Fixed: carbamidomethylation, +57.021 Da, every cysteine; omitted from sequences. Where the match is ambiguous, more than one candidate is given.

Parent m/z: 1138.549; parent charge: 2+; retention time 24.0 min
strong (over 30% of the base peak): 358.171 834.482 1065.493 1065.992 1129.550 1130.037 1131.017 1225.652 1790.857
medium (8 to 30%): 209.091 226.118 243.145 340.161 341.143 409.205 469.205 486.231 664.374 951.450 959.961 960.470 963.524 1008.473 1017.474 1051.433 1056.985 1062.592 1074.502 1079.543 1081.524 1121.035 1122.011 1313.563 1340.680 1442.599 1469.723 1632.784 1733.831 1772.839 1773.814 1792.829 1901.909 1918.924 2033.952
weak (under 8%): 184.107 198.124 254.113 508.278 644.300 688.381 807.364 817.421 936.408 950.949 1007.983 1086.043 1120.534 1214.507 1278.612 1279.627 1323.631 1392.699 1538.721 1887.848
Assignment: NKDQGTYEDYVEGLRVFDK
Conf.: 99%
Modified residues: none; Calculated mass: 2275.0757 Da; Share of listed intensity explained: 82%; Backbone bonds with an ion: 17 of 18; Protein: Myosin light polypeptide 6 (MYL6, P60660); Location: 80-98; Precursor neutral mass: 2275.083 Da
Peak labels:
226.118 b2-NH3
243.145 b2
340.161 b3-H2O
341.143 b3-NH3
358.171 b3
409.205 y3
469.205 b4-NH3
486.231 b4
508.278 y4
644.300 b6
664.374 y5
807.364 b7
834.482 y7
936.408 b8
950.949 y16-H2O²⁺
951.450 y16-NH3²⁺
959.961 y16²⁺
960.470 y16²⁺+i
963.524 y8
1007.983 b17²⁺
1008.473 y17-H2O²⁺
1017.474 y17²⁺
1051.433 b9
1056.985 b18-NH3²⁺
1062.592 y9
1065.493 b18²⁺
1065.992 b18²⁺+i
1081.524 y18²⁺
1129.550 prec-H2O²⁺
1130.037 prec-NH3²⁺
1214.507 b10
1225.652 y10
1313.563 b11
1340.680 y11
1442.599 b12
1469.723 y12
1632.784 y13
1733.831 y14
1772.839 y15-H2O
1773.814 y15-NH3
1790.857 y15
1901.909 y16-NH3
1918.924 y16
2033.952 y17

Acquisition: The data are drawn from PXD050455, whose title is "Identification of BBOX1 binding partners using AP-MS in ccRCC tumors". The specimen is from Homo sapiens. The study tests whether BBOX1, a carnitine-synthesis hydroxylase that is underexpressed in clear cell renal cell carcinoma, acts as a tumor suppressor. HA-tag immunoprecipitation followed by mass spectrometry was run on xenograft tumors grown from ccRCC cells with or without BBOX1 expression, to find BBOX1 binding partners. Sample conditions: material: cell-derived xenograft tumor; extract: HA-agarose immunoprecipitate, tryptic digest. Enzymatic digestion was performed using trypsin. The measurements used Q Exactive HF as the mass spectrometer and HCD for fragmentation.